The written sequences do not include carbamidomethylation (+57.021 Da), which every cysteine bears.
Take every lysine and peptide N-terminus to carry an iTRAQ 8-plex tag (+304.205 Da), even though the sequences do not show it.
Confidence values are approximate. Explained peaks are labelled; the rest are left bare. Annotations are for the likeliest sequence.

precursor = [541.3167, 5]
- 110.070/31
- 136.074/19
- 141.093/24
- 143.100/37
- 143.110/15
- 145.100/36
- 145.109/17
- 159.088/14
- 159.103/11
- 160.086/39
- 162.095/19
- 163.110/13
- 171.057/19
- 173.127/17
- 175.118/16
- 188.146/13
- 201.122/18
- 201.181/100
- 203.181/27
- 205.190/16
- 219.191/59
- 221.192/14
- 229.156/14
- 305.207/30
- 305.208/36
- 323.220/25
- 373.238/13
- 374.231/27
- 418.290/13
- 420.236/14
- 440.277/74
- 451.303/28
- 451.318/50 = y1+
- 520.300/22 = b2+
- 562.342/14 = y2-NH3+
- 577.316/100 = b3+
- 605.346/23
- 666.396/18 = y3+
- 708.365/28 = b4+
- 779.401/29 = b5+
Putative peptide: SQGMALSLGDKINLSQK (0.90)
Precursor error: -3.5 ppm
Bonds covered: 6 of 16
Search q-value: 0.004
Protein: Coatomer subunit beta (Copb1, Q9JIF7)
Location: 933-949
Organism: Mus musculus
Residues the ladder does not order: S1-Q2, L6-L14, S15-Q16

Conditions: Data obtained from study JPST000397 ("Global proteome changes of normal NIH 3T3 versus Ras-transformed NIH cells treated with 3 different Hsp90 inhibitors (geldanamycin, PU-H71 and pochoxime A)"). The analysed material came from Mus musculus. Recorded for this sample: material: cultured fibroblast cells; time: 24 h treatment; medium: DMEM with 10% fetal bovine serum; mixed in run: normal NIH-3T3 and Ras-transformed NIH-3T3 cells treated with vehicle (DMSO), geldanamycin, PU-H71 or pochoxime A. Protease for the digest: trypsin. Spectrometer: TripleTOF 5600.